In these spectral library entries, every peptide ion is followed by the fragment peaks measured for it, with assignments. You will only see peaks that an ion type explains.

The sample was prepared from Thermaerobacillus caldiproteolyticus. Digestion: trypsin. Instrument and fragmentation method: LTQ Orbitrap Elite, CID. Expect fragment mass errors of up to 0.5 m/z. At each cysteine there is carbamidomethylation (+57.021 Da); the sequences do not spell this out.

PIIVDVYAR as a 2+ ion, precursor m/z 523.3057
> [183.1,27] <a2>
> [211.1,30] <b2>
> [246.2,3] <y2>
> [324.2,18] <b3>
> [395.3,6] <a4>
> [409.2,6] <y3>
> [410.2,2] <y3 isotope>
> [423.3,9] <b4>
> [424.3,3] <b4 isotope>
> [508.2,11] <y4>
> [509.3,3] <y4 isotope>
> [514.5,4] <prec-H2O(2+)>
> [538.3,7] <b5>
> [539.3,2] <b5 isotope>
> [623.3,27] <y5>
> [624.3,9] <y5 isotope>
> [637.3,2] <b6>
> [638.4,1] <b6 isotope>
> [722.4,50] <y6>
> [723.5,14] <y6 isotope>
> [835.5,100] <y7>
> [836.5,35] <y7 isotope>
> [948.6,5] <y8>
Confidence in the match: confident

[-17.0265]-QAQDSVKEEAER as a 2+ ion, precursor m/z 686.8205
> [311.0,32] <b3>
> [375.2,18] <y3>
> [381.4,14] <y6(2+)>
> [426.1,29] <b4>
> [431.1,83] <y7(2+)>
> [474.4,45] <y8(2+)>
> [495.2,42] <b5-H2O>
> [504.2,39] <y4>
> [505.2,10] <y4 isotope>
> [513.2,35] <b5>
> [514.2,9] <b5 isotope>
> [531.9,8] <y9(2+)>
> [594.2,19] <b6-H2O>
> [615.3,13] <y5-H2O>
> [633.3,84] <y5>
> [634.3,20] <y5 isotope>
> [678.0,63] <prec-H2O(2+)>
> [761.4,100] <y6>
> [762.4,37] <y6 isotope>
> [860.5,27] <y7>
> [861.5,12] <y7 isotope>
> [869.4,14] <b8>
> [870.5,8] <b8 isotope>
> [947.5,24] <y8>
> [948.6,7] <y8 isotope>
> [998.4,8] <b9>
> [1062.5,12] <y9>
Confidence in the match: confident

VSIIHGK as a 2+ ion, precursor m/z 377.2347
> [129.1,4] <y1-H2O>
> [147.1,3] <y1>
> [159.1,14] <a2>
> [187.0,42] <b2>
> [204.1,8] <y2>
> [282.1,11] <b3-H2O>
> [284.1,8] <y5(2+)>
> [327.8,16] <y6(2+)>
> [341.2,12] <y3>
> [368.4,100] <prec-H2O(2+)>
> [454.3,37] <y4>
> [455.3,7] <y4 isotope>
> [567.4,75] <y5>
> [568.4,19] <y5 isotope>
> [607.4,3] <b6>
> [636.4,3] <y6-H2O>
> [654.4,47] <y6>
> [655.4,14] <y6 isotope>
Confidence in the match: confident

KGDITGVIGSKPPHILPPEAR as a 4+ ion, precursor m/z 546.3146
> [246.1,15] <y2>
> [285.2,28] <y5(2+)>
> [397.3,5] <b4-NH3>
> [421.3,4] <b9(2+)>
> [463.6,47] <b14(3+)>
> [472.4,15] <y4>
> [473.2,6] <y4 isotope>
> [501.3,76] <b15(3+)>
> [504.9,16] <y14(3+)>
> [564.0,11] <y10(2+)>
> [569.4,100] <y5>
> [570.4,35] <y5 isotope>
> [572.3,12] <b6>
> [654.4,4] <b7-NH3>
> [671.4,54] <b7 or y12(2+)>
> [682.4,25] <y6>
> [683.4,12] <y6 isotope>
> [685.6,21] <b14-H2O(2+) or y20(3+)>
> [694.3,17] <b14(2+)>
> [700.2,70] <y13(2+)>
> [751.2,16] <b15(2+)>
> [756.8,15] <y14(2+)>
> [784.4,10] <b8>
> [785.4,6] <b8 isotope>
> [795.5,9] <y7>
Confidence in the match: confident